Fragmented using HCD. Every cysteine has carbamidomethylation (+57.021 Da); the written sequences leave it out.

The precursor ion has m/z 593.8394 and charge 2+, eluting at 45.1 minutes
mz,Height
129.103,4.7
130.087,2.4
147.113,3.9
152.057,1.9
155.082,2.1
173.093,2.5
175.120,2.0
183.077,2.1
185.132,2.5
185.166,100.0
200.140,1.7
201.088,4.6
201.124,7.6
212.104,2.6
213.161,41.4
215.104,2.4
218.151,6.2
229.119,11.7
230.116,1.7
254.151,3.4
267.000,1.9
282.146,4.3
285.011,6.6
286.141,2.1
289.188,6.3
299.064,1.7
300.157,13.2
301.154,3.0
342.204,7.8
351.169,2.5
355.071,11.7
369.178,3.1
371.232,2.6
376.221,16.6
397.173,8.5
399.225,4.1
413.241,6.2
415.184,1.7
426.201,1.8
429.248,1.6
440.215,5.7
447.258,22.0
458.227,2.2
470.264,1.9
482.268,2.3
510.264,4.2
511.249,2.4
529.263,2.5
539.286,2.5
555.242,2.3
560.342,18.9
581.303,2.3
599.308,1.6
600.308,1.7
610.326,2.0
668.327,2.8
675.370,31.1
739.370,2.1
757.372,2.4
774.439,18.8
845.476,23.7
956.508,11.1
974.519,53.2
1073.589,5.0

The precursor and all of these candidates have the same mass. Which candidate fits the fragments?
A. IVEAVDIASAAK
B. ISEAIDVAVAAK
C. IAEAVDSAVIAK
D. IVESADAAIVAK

Which one? A, IVEAVDIASAAK. Matched b and y fragment ions: 14 for A, 5 for B, 6 for C and 8 for D.

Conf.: 0.99
Fragment matches:
129.10 → y1-H2O
130.09 → y1-NH3
147.11 → y1
173.09 → int. EA-CO
183.08 → int. EA-H2O
185.17 → a2
200.14 → y2-H2O
201.09 → int. EA
201.12 → y2-NH3
212.10 → int. ASA-H2O
213.16 → b2
215.10 → int. VD
218.15 → y2
229.12 → int. VE
230.12 → int. ASA
282.15 → int. VEA-H2O
286.14 → int. AVD
289.19 → y3
300.16 → int. VEA
301.15 → int. ASAA
342.20 → b3
376.22 → y4
399.23 → int. VEAV
413.24 → b4
415.18 → int. EAVD
429.25 → y5-H2O
447.26 → y5
560.34 → y6
675.37 → y7
774.44 → y8
845.48 → y9
956.51 → y10-H2O
974.52 → y10
1073.59 → y11